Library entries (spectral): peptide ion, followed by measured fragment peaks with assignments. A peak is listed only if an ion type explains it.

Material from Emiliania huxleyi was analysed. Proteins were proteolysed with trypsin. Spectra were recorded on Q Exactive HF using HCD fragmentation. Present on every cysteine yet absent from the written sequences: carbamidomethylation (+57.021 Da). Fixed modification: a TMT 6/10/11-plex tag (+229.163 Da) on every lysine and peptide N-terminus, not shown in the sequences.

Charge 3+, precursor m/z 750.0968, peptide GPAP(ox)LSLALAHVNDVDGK
<peaks>
110.0717  86 [Imm-H],
157.1336  3 [int. LA-CO],
173.1287  2 [int. LS-CO],
181.1086  8 [int. AH-CO],
185.1286  3 [int. LA],
199.1443  5 [int. P(ox)L-CO],
201.1236  3 [int. LS],
209.1035  16 [int. AH],
209.1399  24 [int. HV-CO],
227.1396  1 [int. P(ox)L],
230.0774  2 [int. ND],
230.1704  54 [whole tag],
237.1347  14 [int. HV],
254.1499  1 [int. SLA-H2O],
259.1971  4 [a1],
272.1606  2 [int. SLA],
287.1916  9 [b1],
296.1607  19 [int. P(ox)LS-H2O],
308.1717  5 [int. AHV],
314.1714  3 [int. P(ox)LS],
322.1876  2 [int. LAH],
329.1458  2 [int. VND],
351.1778  2 [int. HVN],
376.2757  10 [y1],
384.2448  2 [b2],
395.2287  2 [int. PAP(ox)L],
427.2869  12 [a3],
433.2973  100 [y2],
455.2816  42 [b3],
466.2047  4 [int. HVND],
498.2932  2 [int. P(ox)LSLA],
548.3248  20 [y3],
568.3278  2 [b4],
637.3757  4 [b11^2],
647.3925  21 [y4],
653.4194  5 [a5],
681.4137  13 [b5],
686.9117  2 [b12^2],
740.4509  2 [a6],
762.4197  6 [y5],
768.4452  21 [b6],
853.5337  4 [a7],
859.4355  5 [y6-NH3],
863.5199  3 [b7-H2O],
876.4628  19 [y6],
881.5294  12 [b7],
924.5718  3 [a8],
952.5664  37 [b8],
975.5315  11 [y7],
1037.6556  2 [a9],
1065.6511  18 [b9],
1112.5903  3 [y8],
1136.6885  16 [b10],
1183.6283  2 [y9]
</peaks>
Probability: 90%

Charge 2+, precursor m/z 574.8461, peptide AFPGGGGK
<peaks>
120.0811  3 [Imm-F],
155.0817  2 [int. PG],
212.1030  1 [int. PGG],
230.1704  100 [whole tag],
273.2125  32 [a1],
301.2075  63 [b1],
351.2109  4 [y6^2],
376.2758  17 [y1],
420.2809  18 [a2],
433.2972  5 [y2],
448.2759  20 [b2],
490.3188  3 [y3],
547.3406  6 [y4],
604.3620  10 [y5],
701.4146  27 [y6],
848.4836  5 [y7]
</peaks>
Probability: 99%

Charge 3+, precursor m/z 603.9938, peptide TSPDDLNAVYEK
<peaks>
102.0553  2 [Imm-E],
136.0759  17 [Imm-Y],
230.1704  100 [whole tag],
244.1576  2 [y2-H2O^2],
328.1141  4 [int. PDD],
331.2180  5 [b1],
359.2491  2 [y1-NH3],
376.2759  51 [y1],
390.2552  2 [a2],
400.2391  3 [b2-H2O],
418.2499  13 [b2],
487.3084  4 [a3],
505.3185  14 [y2],
515.3035  5 [b3],
630.3300  8 [b4],
668.3817  13 [y3],
745.3566  24 [b5],
767.4493  2 [y4],
858.4410  6 [b6],
972.4827  2 [b7]
</peaks>
Probability: 99%

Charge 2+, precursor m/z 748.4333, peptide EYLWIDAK
<peaks>
136.0760  7 [Imm-Y],
159.0919  5 [Imm-W],
230.1705  100 [whole tag],
331.2180  16 [a1],
359.2131  32 [b1],
376.2761  24 [y1],
447.3133  42 [y2],
494.2818  12 [a2],
522.2768  27 [b2],
562.3404  8 [y3],
607.3660  8 [a3],
635.3607  21 [b3],
675.4239  5 [y4],
793.4456  3 [a4],
821.4409  5 [b4],
861.5031  5 [y5],
934.5237  2 [b5],
974.5880  1 [y6],
1049.5529  5 [b6]
</peaks>
Probability: 99%

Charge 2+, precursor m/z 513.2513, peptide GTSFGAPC
<peaks>
120.0811  16 [Imm-F],
133.0433  7 [Imm-C(cam)],
141.1024  1 [int. AP-CO],
169.0972  2 [int. AP],
179.0487  90 [y1],
230.1704  75 [whole tag],
259.1970  2 [a1],
276.1014  100 [y2],
287.1918  8 [b1],
360.2447  5 [a2],
388.2396  6 [b2],
447.2768  5 [a3],
457.2613  3 [b3-H2O],
475.2717  11 [b3],
594.3451  14 [a4],
604.3292  3 [b4-H2O],
622.3402  13 [b4],
651.3674  3 [a5],
679.3616  24 [b5],
722.4042  6 [a6],
750.3981  1 [b6]
</peaks>
Probability: 99%